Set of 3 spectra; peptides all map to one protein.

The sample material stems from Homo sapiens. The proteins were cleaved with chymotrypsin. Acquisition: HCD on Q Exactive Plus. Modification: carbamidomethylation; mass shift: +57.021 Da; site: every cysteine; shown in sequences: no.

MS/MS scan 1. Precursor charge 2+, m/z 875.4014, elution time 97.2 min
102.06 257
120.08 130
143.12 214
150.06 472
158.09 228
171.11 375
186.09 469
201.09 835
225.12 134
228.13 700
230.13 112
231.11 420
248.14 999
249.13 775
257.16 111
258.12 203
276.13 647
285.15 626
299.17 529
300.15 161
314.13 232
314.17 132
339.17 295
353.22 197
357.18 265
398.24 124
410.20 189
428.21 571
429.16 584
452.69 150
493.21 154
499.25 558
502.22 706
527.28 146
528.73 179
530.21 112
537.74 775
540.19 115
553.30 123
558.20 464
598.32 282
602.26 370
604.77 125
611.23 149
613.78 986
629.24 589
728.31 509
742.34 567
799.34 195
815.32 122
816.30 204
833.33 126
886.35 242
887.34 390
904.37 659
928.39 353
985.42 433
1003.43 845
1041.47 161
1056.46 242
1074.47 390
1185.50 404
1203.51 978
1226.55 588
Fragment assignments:
y1 +M	150.06
y2 +V	249.13
b2 +QF	276.13
b7	833.33
b8 +A	904.37
b9 +V	1003.43
b10 +A	1074.47
b11 +E	1203.51
b2-H2O	258.12
b7-H2O	815.32
b7-NH3	816.30
b8-H2O	886.35
b8-NH3	887.34
b9-H2O	985.42
b10-H2O	1056.46
b11-H2O	1185.50
a2	248.14
internal NAV	285.15
internal INA	299.17
internal PTD	314.13
internal AEI	314.17
internal EIN-H2O	339.17
internal EIN	357.18
internal INAV	398.24
internal AEIN	428.21
internal PTDD	429.16
internal PTDDE	558.20
internal PTDDEA	629.24
immonium E	102.06
immonium F	120.08
Peptide matches:
* QFPTDDEAVAEINAVM, 99%

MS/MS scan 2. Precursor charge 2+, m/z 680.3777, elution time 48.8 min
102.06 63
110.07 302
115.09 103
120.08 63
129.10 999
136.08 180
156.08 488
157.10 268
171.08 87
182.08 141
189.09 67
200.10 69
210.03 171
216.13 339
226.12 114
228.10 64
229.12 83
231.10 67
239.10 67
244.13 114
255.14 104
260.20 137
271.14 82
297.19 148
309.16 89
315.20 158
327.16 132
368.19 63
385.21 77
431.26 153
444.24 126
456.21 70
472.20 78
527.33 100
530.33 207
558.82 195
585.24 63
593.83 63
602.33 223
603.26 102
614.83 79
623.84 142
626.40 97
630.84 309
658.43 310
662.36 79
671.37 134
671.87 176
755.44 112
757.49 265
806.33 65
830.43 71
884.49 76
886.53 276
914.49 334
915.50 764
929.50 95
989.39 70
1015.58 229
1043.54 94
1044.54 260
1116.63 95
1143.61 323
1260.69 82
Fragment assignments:
y2 +KL	260.20
y4 +GN	431.26
y5 +V	530.33
y6 +K	658.43
y7 +V	757.49
y8 +E	886.53
y9 +E	1015.58
y10 +T	1116.63
y10(2+)	558.82
y11(2+) +S	602.33
y12 +G	1260.69
y12(2+)	630.84
b2 +VG	157.10
b3 +S	244.13
b6 +TEE	603.26
b8 +VK	830.43
b9 +V	929.50
b12(2+) +GNK	614.83
y11-NH3(2+)	593.83
b3-H2O	226.12
b4-H2O	327.16
b5-H2O	456.21
a2	129.10
a3	216.13
precursor-H2O(2+)	671.37
internal ST-H2O	171.08
internal ST	189.09
internal EV	229.12
internal TE	231.10
internal VGN	271.14
immonium E	102.06
precursor-H2O(2+) iso1	671.87
Peptide matches:
* VGSTEEVKVGNKL, 99%

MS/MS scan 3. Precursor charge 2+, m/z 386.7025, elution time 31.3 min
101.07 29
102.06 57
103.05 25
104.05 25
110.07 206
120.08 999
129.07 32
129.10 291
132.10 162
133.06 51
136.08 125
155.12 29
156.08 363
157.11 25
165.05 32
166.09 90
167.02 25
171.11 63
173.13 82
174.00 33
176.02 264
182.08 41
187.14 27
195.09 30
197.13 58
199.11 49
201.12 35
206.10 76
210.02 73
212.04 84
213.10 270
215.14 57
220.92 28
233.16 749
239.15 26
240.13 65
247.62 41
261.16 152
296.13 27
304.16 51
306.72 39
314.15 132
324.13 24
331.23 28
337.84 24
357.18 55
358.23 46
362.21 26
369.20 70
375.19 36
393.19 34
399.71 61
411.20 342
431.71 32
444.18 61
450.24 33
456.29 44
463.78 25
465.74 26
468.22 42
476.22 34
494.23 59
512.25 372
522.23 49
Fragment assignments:
y1 +H	156.08
y2 +G	213.10
y3 +T	314.15
y4 +P	411.20
y4(2+)	206.10
y5 +T	512.25
b2 +FI	261.16
b3 +T	362.21
y2-H2O	195.09
y3-H2O	296.13
y4-H2O	393.19
y5-H2O	494.23
y5-H2O(2+)	247.62
y6-H2O(2+)	304.16
a2	233.16
internal TP-CO	171.11
internal IT-CO	187.14
internal IT-H2O	197.13
internal TP	199.11
internal IT	215.14
internal TPTG	357.18
immonium H	110.07
immonium F	120.08
Peptide matches:
* FITPTGH, 99%

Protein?
Septin-8 (SEPTIN8, Q92599).

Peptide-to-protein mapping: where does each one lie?
FITPTGH (156-162), QFPTDDEAVAEINAVM (216-231), VGSTEEVKVGNKL (240-252).

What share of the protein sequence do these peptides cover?
The sequence coverage is 36 of 483 residues, equal to 7%.